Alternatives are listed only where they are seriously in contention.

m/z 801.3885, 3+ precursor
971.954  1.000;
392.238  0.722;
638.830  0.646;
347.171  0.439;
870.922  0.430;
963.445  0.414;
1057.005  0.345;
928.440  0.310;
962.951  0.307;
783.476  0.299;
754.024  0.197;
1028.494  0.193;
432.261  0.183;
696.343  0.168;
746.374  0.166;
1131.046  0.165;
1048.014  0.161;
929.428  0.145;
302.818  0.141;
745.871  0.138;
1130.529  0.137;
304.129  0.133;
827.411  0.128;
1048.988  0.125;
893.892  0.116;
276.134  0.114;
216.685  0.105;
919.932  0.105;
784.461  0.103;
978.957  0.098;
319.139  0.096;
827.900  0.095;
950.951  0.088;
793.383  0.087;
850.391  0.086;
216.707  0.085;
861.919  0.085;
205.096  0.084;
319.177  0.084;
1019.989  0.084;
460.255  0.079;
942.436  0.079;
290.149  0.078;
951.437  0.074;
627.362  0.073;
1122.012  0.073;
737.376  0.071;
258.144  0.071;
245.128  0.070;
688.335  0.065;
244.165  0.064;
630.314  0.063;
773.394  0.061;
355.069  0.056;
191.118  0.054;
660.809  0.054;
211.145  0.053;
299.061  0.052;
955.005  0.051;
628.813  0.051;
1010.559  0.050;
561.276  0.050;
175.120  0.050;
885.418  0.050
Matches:
#1 AAFGISDSYVDGSSFDPQRRAR: confident
Modifications: none; Elemental formula: C103H156N32O35; Matched intensity: 73%; Taxon: Mus musculus; Neutral mass: 2401.144 Da
Fragment matches:
175.120: y1
205.096: internal-FG
258.144: internal-GIS
276.134: internal-AFG
290.149: b3
319.177: a4
347.171: b4
392.238: y6^2+
432.261: a5
460.255: b5
630.314: y11-NH3^2+
638.830: y11^2+
696.343: y12^2+
745.871: y13^2+
746.374: y13^2+ isotope
754.024: y20^3+
783.476: y6
827.411: y14^2+
861.919: y15-H2O^2+
870.922: y15^2+
919.932: y16-NH3^2+
928.440: y16^2+
962.951: y17-H2O^2+
963.445: y17-NH3^2+
971.954: y17^2+
1019.989: y18-NH3^2+
1028.494: y18^2+
1048.014: y19-H2O^2+
1057.005: y19^2+
1122.012: y20-NH3^2+
1130.529: y20^2+

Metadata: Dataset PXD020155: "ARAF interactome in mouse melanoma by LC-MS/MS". The sample is from Mus musculus. The study asks which proteins bind ARAF in NRAS-mutated mouse melanoma cells. Endogenous ARAF was immunoprecipitated from ARAF-only cells (BRAF and CRAF double knockout, 5 replicates) and from control cells with shRNA knockdown of ARAF (4 replicates). The immune complexes were compared by label-free quantitative LC-MS/MS. Sample conditions: strain: NRAS-mutated mouse melanoma cells; material: cultured melanoma cells; medium: HAM F-12 with 10% fetal bovine serum; extract: anti-ARAF immunoprecipitation, on-bead tryptic digest. Proteins were digested with trypsin. Fragment spectra were generated by HCD and measured on Q Exactive HF-X.